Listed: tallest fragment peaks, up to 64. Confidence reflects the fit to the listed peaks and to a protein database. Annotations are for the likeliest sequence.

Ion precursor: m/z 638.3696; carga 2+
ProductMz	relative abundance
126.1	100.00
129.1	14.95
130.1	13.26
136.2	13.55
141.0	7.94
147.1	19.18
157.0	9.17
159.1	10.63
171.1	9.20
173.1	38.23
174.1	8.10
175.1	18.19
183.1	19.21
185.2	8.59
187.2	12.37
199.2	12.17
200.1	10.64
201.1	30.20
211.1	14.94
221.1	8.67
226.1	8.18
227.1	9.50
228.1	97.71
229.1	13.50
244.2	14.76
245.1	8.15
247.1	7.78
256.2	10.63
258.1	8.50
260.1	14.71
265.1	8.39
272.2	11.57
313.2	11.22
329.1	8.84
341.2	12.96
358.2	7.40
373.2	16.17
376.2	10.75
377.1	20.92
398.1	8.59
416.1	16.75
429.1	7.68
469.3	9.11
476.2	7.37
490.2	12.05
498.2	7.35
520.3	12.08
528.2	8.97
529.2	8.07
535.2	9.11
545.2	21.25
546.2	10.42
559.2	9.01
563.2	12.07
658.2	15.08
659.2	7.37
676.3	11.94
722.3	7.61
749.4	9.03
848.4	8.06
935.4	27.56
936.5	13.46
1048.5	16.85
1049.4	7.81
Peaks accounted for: 147.1 -> y1 +K | 260.1 -> y2 +I | 373.2 -> y3 +I | 520.3 -> y4 +F | 749.4 -> y6 +ND | 848.4 -> y7 +V | 935.4 -> y8 +S | 1048.5 -> y9 +I | 228.1 -> b2 +GK[+42.0106] | 341.2 -> b3 +I | 129.1 -> y1-H2O | 211.1 -> b2-NH3 | 313.2 -> a3 | 936.5 -> y8 iso1 | 1049.4 -> y9 iso1
Matches:
- GK[+42.0106]ISVNDFIIK: favoured, 80%
- [+42.0106]-GKISVNDFIIK: outside chance, 15%
Protein: Dihydrolipoyllysine-residue acetyltransferase component of pyruvate dehydrogenase complex, mitochondrial (Dlat, P08461); Protein positions: 457-467; Measured neutral mass: 1274.725 Da

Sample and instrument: Sample origin: Rattus norvegicus. Sample conditions: strain: Sprague Dawley; material: ventral tegmental area tissue; extract: RIPA lysate, SDS-PAGE in-gel trypsin digest. Run on Orbitrap Fusion Lumos. Expect fragment mass errors of up to 0.5 m/z.